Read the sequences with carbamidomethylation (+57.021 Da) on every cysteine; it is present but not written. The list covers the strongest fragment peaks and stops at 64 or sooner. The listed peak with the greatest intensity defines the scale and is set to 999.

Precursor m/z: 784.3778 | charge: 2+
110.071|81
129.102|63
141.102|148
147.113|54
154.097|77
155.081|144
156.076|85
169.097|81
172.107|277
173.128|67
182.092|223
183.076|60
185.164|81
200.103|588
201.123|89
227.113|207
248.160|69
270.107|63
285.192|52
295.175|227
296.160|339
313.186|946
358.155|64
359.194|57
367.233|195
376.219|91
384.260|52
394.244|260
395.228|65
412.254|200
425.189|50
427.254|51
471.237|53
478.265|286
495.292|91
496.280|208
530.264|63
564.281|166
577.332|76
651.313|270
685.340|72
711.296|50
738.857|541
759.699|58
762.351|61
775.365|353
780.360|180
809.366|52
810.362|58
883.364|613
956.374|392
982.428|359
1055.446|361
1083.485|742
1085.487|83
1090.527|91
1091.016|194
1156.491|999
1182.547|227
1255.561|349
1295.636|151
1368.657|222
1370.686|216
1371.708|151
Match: QALVTVCESGM[Oxidation]QTK (confidence 0.99)
Modified residues: oxidation on M11; Elemental formula: C63H110N18O24S2; Error: +1.8 ppm; Share of listed intensity explained: 52%; Backbone bonds with an ion: 8 of 13; Order not fixed by the main ion series: Q1-A2, C7-M11
Ion assignments: 129.10 = y1-H2O, 147.11 = y1, 172.11 = a2, 173.13 = int VT-CO, 182.09 = b2-H2O, 183.08 = b2-NH3, 200.10 = b2, 201.12 = int VT, 248.16 = y2, 285.19 = a3, 295.18 = b3-H2O, 296.16 = b3-NH3, 313.19 = b3, 359.19 = y3-NH3, 376.22 = y3, 384.26 = a4, 394.24 = b4-H2O, 395.23 = b4-NH3, 412.25 = b4, 495.29 = b5-H2O, 496.28 = b5-NH3, 775.37 = prec-H2O++, 956.37 = y8, 1055.45 = y9, 1156.49 = y10, 1255.56 = y11, 1368.66 = y12

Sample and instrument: The specimen is from Homo sapiens. The peptides come from proteins digested with trypsin. Fragmentation | HCD.